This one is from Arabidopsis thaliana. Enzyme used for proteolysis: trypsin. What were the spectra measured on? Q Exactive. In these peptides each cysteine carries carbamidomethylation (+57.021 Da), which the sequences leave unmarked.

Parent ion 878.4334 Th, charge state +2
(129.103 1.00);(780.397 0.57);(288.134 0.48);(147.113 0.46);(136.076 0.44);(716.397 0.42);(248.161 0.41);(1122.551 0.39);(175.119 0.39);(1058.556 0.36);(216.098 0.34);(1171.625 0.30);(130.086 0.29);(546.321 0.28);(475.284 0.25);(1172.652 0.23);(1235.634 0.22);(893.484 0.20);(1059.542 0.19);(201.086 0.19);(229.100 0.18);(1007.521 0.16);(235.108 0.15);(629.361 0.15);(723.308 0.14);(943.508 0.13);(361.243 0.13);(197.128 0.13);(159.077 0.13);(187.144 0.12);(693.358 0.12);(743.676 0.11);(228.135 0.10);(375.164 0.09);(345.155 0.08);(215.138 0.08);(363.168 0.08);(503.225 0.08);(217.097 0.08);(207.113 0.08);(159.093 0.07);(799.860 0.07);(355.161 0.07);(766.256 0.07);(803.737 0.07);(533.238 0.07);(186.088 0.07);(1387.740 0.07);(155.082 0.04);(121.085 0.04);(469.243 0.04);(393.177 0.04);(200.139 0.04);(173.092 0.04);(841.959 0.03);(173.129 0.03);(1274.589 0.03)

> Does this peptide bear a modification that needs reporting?
Yes. To be listed: oxidation on M11.

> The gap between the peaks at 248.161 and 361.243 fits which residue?
The gap comes to 113.082. The residue that fits is leucine or isoleucine (L/I), residue mass 113.084.

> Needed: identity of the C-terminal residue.
Lysine, symbol K.

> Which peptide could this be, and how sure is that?
GTFSQLDNLSM(ox)ANITK, very high, 99%

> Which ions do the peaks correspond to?
y1 = 147.113 | y2 = 248.161 | y3 = 361.243 | y4 = 475.284 | y5 = 546.321 | y6 = 693.358 | y7 = 780.397 | y8 = 893.484 | y9 = 1007.521 | y10 = 1122.551 | y11 = 1235.634 | b2 = 159.077 | b4 = 393.177 | y1-H2O = 129.103 | y1-NH3 = 130.086 | y6-CH4SO = 629.361 | y7-CH4SO = 716.397 | y10-CH4SO = 1058.556 | b3-H2O = 288.134 | b4-H2O = 375.164 | b5-H2O = 503.225 | int(AN) = 186.088 | int(IT-CO) = 187.144 | int(IT-H2O) = 197.128 | int(NL-CO) = 200.139 | int(FS-CO) = 207.113 | int(IT) = 215.138 | int(SQ) = 216.098 | int(FS-H2O) = 217.097 | int(NL) = 228.135 | int(FS) = 235.108 | int(FSQ-H2O) = 345.155 | int(FSQ) = 363.168

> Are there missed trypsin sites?
None.